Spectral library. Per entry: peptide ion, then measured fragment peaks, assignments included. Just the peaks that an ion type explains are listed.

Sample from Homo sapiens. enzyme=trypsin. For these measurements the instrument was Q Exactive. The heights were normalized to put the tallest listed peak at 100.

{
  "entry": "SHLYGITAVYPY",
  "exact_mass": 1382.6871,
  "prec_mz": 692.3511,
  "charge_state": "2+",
  "peaks": {"136.0759": [7.0, "imm. Y"], "182.0818": [1.1, "y1"], "225.0987": [10.2, "b2"], "251.1502": [2.0, "HL internal"], "261.1238": [3.6, "y2-H2O"], "279.1342": [100.0, "y2"], "338.1826": [25.6, "b3"], "442.2005": [18.3, "y3"], "501.2449": [12.6, "b4"], "558.2687": [26.5, "b5"], "671.3508": [48.7, "b6"], "754.3882": [32.2, "b7-H2O"], "772.3982": [31.9, "b7"], "825.4262": [71.8, "b8-H2O"], "843.4370": [77.0, "b8"], "924.4905": [19.6, "b9-H2O"], "942.5128": [84.7, "b9"]}
}
How sure: confident

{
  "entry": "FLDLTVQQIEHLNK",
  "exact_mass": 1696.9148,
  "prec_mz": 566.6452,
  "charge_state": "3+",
  "peaks": {"120.0810": [22.6, "imm. F"], "129.1022": [2.0, "y1-H2O"], "147.1126": [1.7, "y1"], "173.1288": [3.6, "TV-CO internal"], "201.1235": [10.7, "TV internal"], "229.1179": [8.1, "LD internal"], "233.1647": [25.3, "a2"], "251.1499": [1.7, "HL internal"], "261.1575": [13.0, "b2"], "312.1562": [11.7, "DLT-H2O internal"], "330.1668": [5.8, "DLT internal"], "374.2395": [3.4, "y3"], "376.1876": [10.7, "b3"], "380.1933": [5.2, "IEH internal"], "496.7624": [11.5, "y8-NH3 2+"], "511.2989": [20.7, "y4"], "640.3428": [22.6, "y5"], "881.4847": [45.1, "y7"], "992.5148": [100.0, "y8-NH3"], "1009.5398": [51.7, "y8"], "1108.6132": [42.9, "y9"]}
}
How sure: confident

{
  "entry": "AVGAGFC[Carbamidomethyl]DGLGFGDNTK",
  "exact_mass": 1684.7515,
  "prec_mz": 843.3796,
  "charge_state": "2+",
  "peaks": {"120.0814": [1.5, "imm. F"], "143.1182": [3.4, "a2"], "171.1131": [2.5, "b2"], "228.1350": [8.4, "b3"], "248.1613": [1.4, "y2"], "276.0656": [1.1, "C[Carbamidomethyl]D internal"], "328.1976": [1.4, "a5"], "333.0884": [2.7, "C[Carbamidomethyl]DG internal"], "333.1557": [1.5, "GAGF internal"], "356.1918": [1.1, "b5"], "362.2054": [5.8, "y3"], "423.1329": [1.1, "FC[Carbamidomethyl]D internal"], "477.2323": [3.3, "y4"], "480.1566": [1.2, "GFC[Carbamidomethyl]D internal"], "534.2545": [24.3, "y5"], "681.3226": [19.0, "y6"], "721.3139": [7.3, "y7-NH3"], "738.3435": [87.0, "y7"], "851.4327": [15.8, "y8"], "908.4496": [76.8, "y9"], "1023.4775": [61.0, "y10"], "1165.4940": [21.0, "y11-H2O"], "1183.5063": [100.0, "y11"], "1330.5817": [29.1, "y12"], "1387.5989": [85.6, "y13"], "1515.6527": [40.1, "y15"]}
}
How sure: confident

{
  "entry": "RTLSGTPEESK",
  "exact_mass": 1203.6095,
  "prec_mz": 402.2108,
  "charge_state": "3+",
  "peaks": {"129.1026": [6.2, "y1-H2O"], "130.0867": [2.4, "y1-NH3"], "147.1131": [3.6, "y1"], "216.1347": [1.8, "y2-H2O"], "234.1455": [10.6, "y2"], "246.1082": [2.5, "SGT internal"], "258.1577": [6.6, "b2"], "295.1458": [19.9, "y5 2+"], "343.2459": [7.9, "a3"], "345.1779": [16.7, "y3-H2O"], "348.1972": [2.0, "b7-H2O 2+"], "356.1464": [16.5, "PEE internal"], "363.1889": [3.4, "y3"], "371.2406": [17.5, "b3"], "430.2782": [4.4, "a4"], "440.2616": [11.6, "b4-H2O"], "443.1760": [6.5, "PEES internal"], "458.2729": [25.3, "b4"], "474.2226": [16.2, "y4-H2O"], "487.3015": [17.0, "a5"], "492.2313": [26.9, "y4"], "497.2839": [9.2, "b5-H2O"], "515.2957": [87.7, "b5"], "589.2836": [100.0, "y5"], "616.3419": [14.0, "b6"]}
}
How sure: confident

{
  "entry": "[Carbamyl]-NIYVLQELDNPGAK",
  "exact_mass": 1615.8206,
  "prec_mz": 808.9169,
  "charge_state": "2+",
  "peaks": {"136.0755": [1.5, "imm. Y"], "158.0561": [7.8, "b1"], "226.1188": [1.3, "PGA internal"], "243.1448": [4.2, "a2"], "271.1401": [30.5, "b2"], "372.2245": [34.1, "y4"], "406.2109": [2.1, "a3"], "434.2030": [51.1, "b3"], "469.2425": [3.2, "y5-NH3"], "486.2689": [15.0, "y5"], "533.2734": [17.5, "b4"], "601.2934": [11.6, "y6"], "714.3757": [32.5, "y7"], "843.4181": [35.2, "y8"], "954.4525": [32.9, "y9-NH3"], "971.4774": [52.7, "y9"], "1084.5641": [100.0, "y10"], "1183.6260": [30.2, "y11"]}
}
How sure: probable